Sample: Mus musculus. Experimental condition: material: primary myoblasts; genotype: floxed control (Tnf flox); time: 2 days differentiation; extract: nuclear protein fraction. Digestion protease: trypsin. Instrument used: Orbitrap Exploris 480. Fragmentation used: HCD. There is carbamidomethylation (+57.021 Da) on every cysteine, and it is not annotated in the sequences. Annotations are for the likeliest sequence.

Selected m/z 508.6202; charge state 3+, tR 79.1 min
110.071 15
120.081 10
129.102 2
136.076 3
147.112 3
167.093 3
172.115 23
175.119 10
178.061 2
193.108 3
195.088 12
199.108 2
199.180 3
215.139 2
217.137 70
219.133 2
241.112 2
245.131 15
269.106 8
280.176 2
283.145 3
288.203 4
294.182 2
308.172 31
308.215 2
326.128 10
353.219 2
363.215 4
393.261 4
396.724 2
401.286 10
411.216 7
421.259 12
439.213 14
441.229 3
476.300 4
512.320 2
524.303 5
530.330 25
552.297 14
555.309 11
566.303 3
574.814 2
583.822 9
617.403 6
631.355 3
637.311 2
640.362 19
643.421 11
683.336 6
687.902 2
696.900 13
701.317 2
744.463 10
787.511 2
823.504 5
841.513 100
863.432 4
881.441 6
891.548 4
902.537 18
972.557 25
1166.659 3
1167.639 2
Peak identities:
m/z 175.119: y1
m/z 288.203: y2
m/z 401.286: y3
m/z 530.330: y4
m/z 643.421: y5
m/z 744.463: y6
m/z 841.513: y7
m/z 421.259: y7^2
m/z 972.557: y8
m/z 555.309: y9^2
m/z 583.822: y10^2
m/z 640.362: y11^2
m/z 696.900: y12^2
m/z 245.131: b2
m/z 552.297: b5
m/z 683.336: b6
m/z 881.441: b8
m/z 512.320: y4-H2O
m/z 823.504: y7-H2O
m/z 574.814: y10-H2O^2
m/z 631.355: y11-H2O^2
m/z 687.902: y12-H2O^2
m/z 863.432: b8-H2O
m/z 217.137: a2
m/z 524.303: a5
m/z 167.093: int. GH-CO
m/z 195.088: int. GH
m/z 199.108: int. PT
m/z 215.139: int. TI
m/z 241.112: int. HM-CO
m/z 269.106: int. HM
m/z 308.172: int. LGH
m/z 326.128: int. GHM
m/z 439.213: int. LGHM
m/z 110.071: H immonium
Possible peptides:
1) MLLGHMPTIELLR (99%)
Modified residues: none | Elemental formula: C68H118N18O17S2 | Share of listed intensity explained: 79% | Bond coverage: 12 of 12 | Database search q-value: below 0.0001 | Observed mass: 1522.839 Da | Order not fixed by the main ion series: none